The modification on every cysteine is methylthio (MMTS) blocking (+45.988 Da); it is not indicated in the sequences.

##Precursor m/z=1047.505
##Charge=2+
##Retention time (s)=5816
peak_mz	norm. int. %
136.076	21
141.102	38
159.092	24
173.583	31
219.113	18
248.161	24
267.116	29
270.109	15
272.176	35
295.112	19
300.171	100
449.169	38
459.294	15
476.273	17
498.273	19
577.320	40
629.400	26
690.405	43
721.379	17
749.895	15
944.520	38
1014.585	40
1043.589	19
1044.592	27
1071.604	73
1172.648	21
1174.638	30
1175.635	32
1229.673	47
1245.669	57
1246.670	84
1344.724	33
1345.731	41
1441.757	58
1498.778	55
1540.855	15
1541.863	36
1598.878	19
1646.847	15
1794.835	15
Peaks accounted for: 300.17 b2, 1071.60 y10, 1441.76 y14, 1498.78 y15, 1229.67 y12, 690.41 y6, 577.32 y5, 1014.59 y9, 449.17 b3, 272.18 a2, 159.09 imm W, 248.16 y2, 1172.65 y11, 721.38 y14^2, 476.27 y4, 270.11 int(GPD), 1794.84 y17, 749.90 y15^2
First choice: IWCFGPDGTGPNILTDITK, probability 0.99
Modified residues: only the fixed ones
Intensity explained: 51%
Bonds covered: 12 of 18
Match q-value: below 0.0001
Species: Mus musculus
Measured neutral mass: 2092.995 Da
Order not fixed by the main ion series: I1-W2, P6-D7, P11-I13, D16-I17, T18-K19
Probable co-eluting peptide: YMNSGPVVAMVWEGLNVVK, 2+, precursor 1047.03. Ions: 295.11 b2, 459.29 y4, 629.40 y6, 944.52 y8, 1043.59 y9, 1174.64 y10, 1245.67 y11, 1540.86 y14

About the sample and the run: Source organism: Mus musculus. Experimental condition: material: lacrimal gland; strain: NOR/LtJ (NOD-derived); health: Sjögren's disease model (dry eye); time: 38 weeks of age; extract: urea lysate, S-Trap tryptic digest. Proteins were cut into peptides with trypsin. Instrument: Orbitrap Fusion ETD; fragmentation: HCD.